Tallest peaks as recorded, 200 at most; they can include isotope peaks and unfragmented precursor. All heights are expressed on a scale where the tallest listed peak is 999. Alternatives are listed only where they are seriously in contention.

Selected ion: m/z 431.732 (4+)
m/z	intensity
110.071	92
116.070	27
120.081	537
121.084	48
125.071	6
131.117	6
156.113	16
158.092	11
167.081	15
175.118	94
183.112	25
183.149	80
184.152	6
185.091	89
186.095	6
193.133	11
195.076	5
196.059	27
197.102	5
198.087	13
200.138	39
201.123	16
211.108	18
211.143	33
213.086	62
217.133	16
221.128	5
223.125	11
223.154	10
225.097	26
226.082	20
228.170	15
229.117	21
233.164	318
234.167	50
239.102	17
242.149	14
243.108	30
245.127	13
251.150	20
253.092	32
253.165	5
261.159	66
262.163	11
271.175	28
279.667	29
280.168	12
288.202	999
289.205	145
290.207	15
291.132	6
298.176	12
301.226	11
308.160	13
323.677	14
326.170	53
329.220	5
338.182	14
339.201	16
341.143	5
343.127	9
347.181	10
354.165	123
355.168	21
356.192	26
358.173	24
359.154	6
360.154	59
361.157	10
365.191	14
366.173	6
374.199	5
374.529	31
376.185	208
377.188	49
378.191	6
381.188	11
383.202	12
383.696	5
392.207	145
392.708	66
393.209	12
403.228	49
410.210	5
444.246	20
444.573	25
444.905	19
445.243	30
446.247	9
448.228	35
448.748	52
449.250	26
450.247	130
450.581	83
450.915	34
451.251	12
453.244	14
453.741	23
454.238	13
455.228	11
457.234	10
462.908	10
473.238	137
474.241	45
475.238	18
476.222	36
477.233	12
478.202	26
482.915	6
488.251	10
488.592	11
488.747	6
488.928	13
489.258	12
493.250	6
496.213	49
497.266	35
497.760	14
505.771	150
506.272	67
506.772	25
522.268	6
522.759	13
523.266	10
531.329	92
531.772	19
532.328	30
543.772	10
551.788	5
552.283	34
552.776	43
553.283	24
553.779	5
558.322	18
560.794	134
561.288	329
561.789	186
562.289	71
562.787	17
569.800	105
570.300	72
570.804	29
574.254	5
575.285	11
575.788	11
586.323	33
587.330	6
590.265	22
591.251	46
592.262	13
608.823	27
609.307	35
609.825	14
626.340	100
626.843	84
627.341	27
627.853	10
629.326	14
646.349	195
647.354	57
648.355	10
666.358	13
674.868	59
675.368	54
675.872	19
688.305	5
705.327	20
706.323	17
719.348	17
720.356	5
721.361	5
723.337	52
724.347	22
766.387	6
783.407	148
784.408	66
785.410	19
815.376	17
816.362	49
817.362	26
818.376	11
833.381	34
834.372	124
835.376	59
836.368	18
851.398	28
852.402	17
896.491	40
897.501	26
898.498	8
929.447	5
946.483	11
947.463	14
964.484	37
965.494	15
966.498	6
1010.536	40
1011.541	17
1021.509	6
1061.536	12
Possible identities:
1. FIDPLQNLHDKDLR, probability 99%
Modifications: none
Calculated monoisotopic mass: 1722.9053 Da
Matched intensity: 75%
Bonds covered: 11 of 13
Neutral mass: 1722.899 Da
Identified fragments: 110.07 is Imm-H; 120.08 is Imm-F; 121.08 is Imm-F iso1; 158.09 is y1-NH3; 175.12 is y1; 183.15 is internal PL-CO; 184.15 is internal PL-CO iso1; 185.09 is internal DP-CO; 186.10 is internal DP-CO iso1; 201.12 is internal ID-CO; 211.14 is internal PL; 213.09 is internal DP; 223.15 is internal LH-CO; 225.10 is internal HD-CO; 229.12 is internal ID; 233.16 is a2; 234.17 is a2 iso1; 242.15 is internal LQ; 243.11 is internal QN; 251.15 is internal LH; 253.09 is internal HD; 261.16 is b2; 262.16 is b2 iso1; 271.18 is y2-NH3; 288.20 is y2; 289.21 is y2 iso1; 290.21 is y2 iso2; 323.68 is y5²⁺; 326.17 is internal IDP; 339.20 is internal PLQ; 356.19 is internal LQN; 358.17 is b3-H2O; 359.15 is internal DKD; 365.19 is internal NLH; 366.17 is internal LHD; 376.19 is b3; 377.19 is b3 iso1; 378.19 is b3 iso2; 381.19 is internal HDK; 383.20 is y6-H2O²⁺; 383.70 is y6-NH3²⁺; 392.21 is y6²⁺; 392.71 is y6²⁺ iso1; 393.21 is y6²⁺ iso2; 403.23 is y3; 445.24 is a4; 446.25 is a4 iso1; 448.75 is y7²⁺; 449.25 is y7²⁺ iso1; 450.25 is y11³⁺; 450.58 is y11³⁺ iso1; 450.92 is y11³⁺ iso2; 451.25 is y11³⁺ iso3; 453.24 is internal PLQN; 455.23 is b4-H2O; 473.24 is b4; 474.24 is b4 iso1; 488.59 is y12³⁺; 488.93 is y12³⁺ iso1; 489.26 is y12³⁺ iso2; 493.25 is internal QNLH; 496.21 is internal HDKD; 505.77 is y8²⁺; 506.27 is y8²⁺ iso1; 506.77 is y8²⁺ iso2; 560.79 is y9-H2O²⁺; 561.29 is y9-NH3²⁺; 561.79 is y9-NH3²⁺ iso1; 562.29 is y9-NH3²⁺ iso2; 562.79 is y9-NH3²⁺ iso3; 569.80 is y9²⁺; 570.30 is y9²⁺ iso1; 570.80 is y9²⁺ iso2; 586.32 is b5; 587.33 is b5 iso1; 626.34 is y10²⁺; 626.84 is y10²⁺ iso1; 627.34 is y10²⁺ iso2; 629.33 is y5-NH3; 646.35 is y5; 647.35 is y5 iso1; 648.36 is y5 iso2; 666.36 is y11-NH3²⁺; 674.87 is y11²⁺; 675.37 is y11²⁺ iso1; 675.87 is y11²⁺ iso2; 766.39 is y6-NH3; 783.41 is y6; 784.41 is y6 iso1; 785.41 is y6 iso2; 896.49 is y7; 897.50 is y7 iso1; 898.50 is y7 iso2; 1010.54 is y8; 1011.54 is y8 iso1; 1061.54 is b9-NH3

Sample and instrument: The sample derives from Homo sapiens. How were the ions fragmented? By HCD.